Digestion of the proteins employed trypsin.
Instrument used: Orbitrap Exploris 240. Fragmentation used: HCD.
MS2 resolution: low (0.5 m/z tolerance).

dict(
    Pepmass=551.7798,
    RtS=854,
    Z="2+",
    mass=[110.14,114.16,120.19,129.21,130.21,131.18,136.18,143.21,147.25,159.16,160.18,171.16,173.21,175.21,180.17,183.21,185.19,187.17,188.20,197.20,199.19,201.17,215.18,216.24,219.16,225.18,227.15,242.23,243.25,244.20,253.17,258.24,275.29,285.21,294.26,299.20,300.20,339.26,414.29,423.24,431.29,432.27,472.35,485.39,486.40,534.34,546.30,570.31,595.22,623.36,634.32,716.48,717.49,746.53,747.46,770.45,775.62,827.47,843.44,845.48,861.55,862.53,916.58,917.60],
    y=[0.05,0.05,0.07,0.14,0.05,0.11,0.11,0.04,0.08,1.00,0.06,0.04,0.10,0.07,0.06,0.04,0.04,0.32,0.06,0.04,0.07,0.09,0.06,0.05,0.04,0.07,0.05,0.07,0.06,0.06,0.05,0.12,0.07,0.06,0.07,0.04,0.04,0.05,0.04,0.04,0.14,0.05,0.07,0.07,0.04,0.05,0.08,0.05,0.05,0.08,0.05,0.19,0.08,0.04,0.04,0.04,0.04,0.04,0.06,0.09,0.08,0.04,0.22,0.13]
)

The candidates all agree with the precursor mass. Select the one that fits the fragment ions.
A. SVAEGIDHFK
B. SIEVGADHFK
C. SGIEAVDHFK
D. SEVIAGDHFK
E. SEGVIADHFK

Best fit: A
b and y ions that find a matching peak: 10 for A, 6 for B, 8 for C, 4 for D and 5 for E.

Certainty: 99%
Explained peaks: H immonium at 110.14, F immonium at 120.19, y_1-H2O at 129.21, y_1 at 147.25, a_2 at 159.16, b_2 at 187.17, b_3 at 258.24, y_2 at 294.26, y_7 2+ at 423.24, y_3 at 431.29, y_3 isotope at 432.27, y_4 at 546.30, y_6 at 716.48, y_6 isotope at 717.49, y_7-H2O at 827.47, y_7 at 845.48, y_8 at 916.58, y_8 isotope at 917.60